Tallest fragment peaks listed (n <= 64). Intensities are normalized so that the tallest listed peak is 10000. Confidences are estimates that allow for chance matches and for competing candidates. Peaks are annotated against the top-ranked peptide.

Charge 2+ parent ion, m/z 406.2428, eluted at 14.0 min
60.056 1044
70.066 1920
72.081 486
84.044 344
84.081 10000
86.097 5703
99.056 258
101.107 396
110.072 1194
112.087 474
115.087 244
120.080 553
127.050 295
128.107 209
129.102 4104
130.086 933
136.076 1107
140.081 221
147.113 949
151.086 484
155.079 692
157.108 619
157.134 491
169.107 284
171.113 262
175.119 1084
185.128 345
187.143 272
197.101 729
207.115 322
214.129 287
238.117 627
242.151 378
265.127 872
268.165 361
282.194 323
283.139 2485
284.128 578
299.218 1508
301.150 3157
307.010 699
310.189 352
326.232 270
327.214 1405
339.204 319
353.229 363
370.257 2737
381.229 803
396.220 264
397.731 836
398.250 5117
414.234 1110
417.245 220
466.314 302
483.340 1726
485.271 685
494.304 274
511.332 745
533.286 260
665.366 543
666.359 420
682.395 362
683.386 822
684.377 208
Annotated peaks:
y1 147.113
y3 301.150
y4 414.234
y5 485.271
b2 214.129
b3 327.214
b4 398.250
b5 511.332
b7 665.366
y1-H2O 129.102
y1-NH3 130.086
y3-H2O 283.139
y3-NH3 284.128
y4-H2O 396.220
b2-NH3 197.101
b3-NH3 310.189
b4-NH3 381.229
b5-NH3 494.304
a3 299.218
a4 370.257
a5 483.340
prec-NH3 2+ 397.731
int. IA-CO 157.134
int. GI 171.113
int. IA 185.128
int. GIA 242.151
K-NH3 immonium 84.081
L/I immonium 86.097
K immonium 101.107
R-NH3 immonium 112.087
Candidates, best first:
#1 RGIALD[Dehydrated]GK | 0.85
Molecular formula: C35H62N12O10
Error: -0.2 ppm
Intensity explained: 73%
Cleavages seen: 5 of 7
Neutral mass: 810.471 Da

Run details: The origin of the sample is Mus musculus. The study asks how diabetes changes the retinal proteome and O-glycoproteome in mice. Retinas from streptozotocin-induced diabetic and vehicle-treated control mice were taken 12 weeks after injection and analysed by global GeLC-MS/MS proteomics, with a separate O-glycan enriched workflow. Sample conditions: strain: C57BL/6J; material: retina; extract: global proteome (no glycan enrichment). Digestion of the proteins employed trypsin. The fragmentation method was HCD, and the measurements were made on LTQ Orbitrap Velos.